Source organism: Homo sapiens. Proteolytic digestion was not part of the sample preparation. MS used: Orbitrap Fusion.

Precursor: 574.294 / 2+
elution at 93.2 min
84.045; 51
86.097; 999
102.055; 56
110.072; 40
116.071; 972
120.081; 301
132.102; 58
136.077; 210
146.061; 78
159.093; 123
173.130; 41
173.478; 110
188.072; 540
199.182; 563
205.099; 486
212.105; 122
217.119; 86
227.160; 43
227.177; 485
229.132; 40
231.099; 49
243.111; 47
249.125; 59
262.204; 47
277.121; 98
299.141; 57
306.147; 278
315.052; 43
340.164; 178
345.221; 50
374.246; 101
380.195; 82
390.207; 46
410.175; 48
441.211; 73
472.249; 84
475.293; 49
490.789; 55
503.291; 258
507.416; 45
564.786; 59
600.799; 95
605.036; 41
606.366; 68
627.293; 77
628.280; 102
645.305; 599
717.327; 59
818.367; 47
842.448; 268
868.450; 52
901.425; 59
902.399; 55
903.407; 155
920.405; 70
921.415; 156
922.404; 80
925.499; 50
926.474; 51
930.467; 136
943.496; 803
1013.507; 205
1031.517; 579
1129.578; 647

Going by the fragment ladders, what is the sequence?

For precursor m/z 574.294 and charge 2+: neutral mass 1146.573 Da.

y-ion ladder, read starting at the C-terminus, from H2O plus a proton (19.018):
y1 205.099: +186.081 = W
y2 306.147: +101.048 = T
y? 645.305: +339.158 = an unread stretch
y? 921.415: +276.110 = tentatively E + F, order unknown
Difference between MH+ and the last y ion: 226.17 = maybe L/I + L/I

Beginning at a proton (1.007), read the b ions from the N-terminus:
b2 227.177: +226.170 = maybe L/I + L/I
b3 374.246: +147.069 = F
b4 503.291: +129.045 = E
b? 842.448: +339.157 = an unread stretch
b? 943.496: +101.048 = T
Difference between MH+ less water and the last b ion: 186.07 = W

That gives {226.170}FE{339.157}TW; these steps do not settle the rest.

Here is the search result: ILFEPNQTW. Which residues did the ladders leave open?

IL accounts for the 226.170 gap (calc. 226.168).
PNQ accounts for the 339.157 gap (calc. 339.154).
The whole peptide comes to 1146.571 Da, against 1146.573 measured.

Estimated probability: 0.98
Fragment matches:
  84.045 imm E-H2O
  86.097 imm L/I
  102.055 imm E
  120.081 imm F
  159.093 imm W
  199.182 a(2)
  205.099 y(1)
  212.105 internal PN
  227.177 b(2)
  243.111 internal NQ
  249.125 internal FE-CO
  277.121 internal FE
  306.147 y(2)
  340.164 internal PNQ
  374.246 b(3)
  390.207 internal LFE
  441.211 internal PNQT
  475.293 a(4)
  503.291 b(4)
  627.293 y(5)-H2O
  628.280 y(5)-NH3
  645.305 y(5)
  842.448 b(7)
  903.407 y(7)-H2O
  921.415 y(7)
  926.474 b(8)-NH3
  943.496 b(8)